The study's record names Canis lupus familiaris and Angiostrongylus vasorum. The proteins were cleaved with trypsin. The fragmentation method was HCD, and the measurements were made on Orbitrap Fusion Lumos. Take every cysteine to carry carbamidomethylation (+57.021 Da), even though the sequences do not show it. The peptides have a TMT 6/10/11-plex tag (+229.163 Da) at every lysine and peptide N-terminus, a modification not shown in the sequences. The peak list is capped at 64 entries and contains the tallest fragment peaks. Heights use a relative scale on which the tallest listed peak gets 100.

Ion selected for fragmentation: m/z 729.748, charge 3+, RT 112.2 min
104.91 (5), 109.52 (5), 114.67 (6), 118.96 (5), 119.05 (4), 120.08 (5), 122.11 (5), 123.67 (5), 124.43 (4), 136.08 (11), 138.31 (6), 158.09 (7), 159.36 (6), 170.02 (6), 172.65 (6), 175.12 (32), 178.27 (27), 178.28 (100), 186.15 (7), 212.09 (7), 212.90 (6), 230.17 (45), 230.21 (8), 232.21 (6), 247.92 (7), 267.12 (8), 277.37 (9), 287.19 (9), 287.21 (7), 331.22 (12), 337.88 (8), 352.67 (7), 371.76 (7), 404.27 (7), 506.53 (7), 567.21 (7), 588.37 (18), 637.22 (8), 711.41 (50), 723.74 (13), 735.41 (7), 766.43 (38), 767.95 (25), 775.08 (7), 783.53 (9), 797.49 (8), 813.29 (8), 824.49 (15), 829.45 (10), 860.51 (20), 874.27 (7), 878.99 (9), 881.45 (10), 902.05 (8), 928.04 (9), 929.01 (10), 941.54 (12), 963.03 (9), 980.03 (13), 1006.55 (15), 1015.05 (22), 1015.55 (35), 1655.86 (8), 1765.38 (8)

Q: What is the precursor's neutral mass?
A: 2186.222 Da = 3 × (m/z − 1.00728).

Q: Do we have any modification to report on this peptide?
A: None to report.

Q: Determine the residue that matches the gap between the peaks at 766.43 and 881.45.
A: Gap 115.02: aspartate (D), residue mass 115.03.

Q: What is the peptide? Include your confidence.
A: TTVSTVKMDILAYMR (very high)

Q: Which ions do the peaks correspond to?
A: 711.41: b9++, 230.17: whole tag, 766.43: y6+, 175.12: y1+, 767.95: b10++, 588.37: b7++, 824.49: b11++, 723.74: precursor-H2O+++, 941.54: b13++, 331.22: b1+, 136.08: immonium Y, 929.01: y14++, 881.45: y7+, 158.09: y1-NH3+, 404.27: a2+

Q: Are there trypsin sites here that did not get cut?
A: 1 missed: after K7.

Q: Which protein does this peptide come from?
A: Glutathione peroxidase (GPX3, A0A8C0RBQ1, Canis lupus), residues 201 to 215.

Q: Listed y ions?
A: y1, y6, y7 and y14.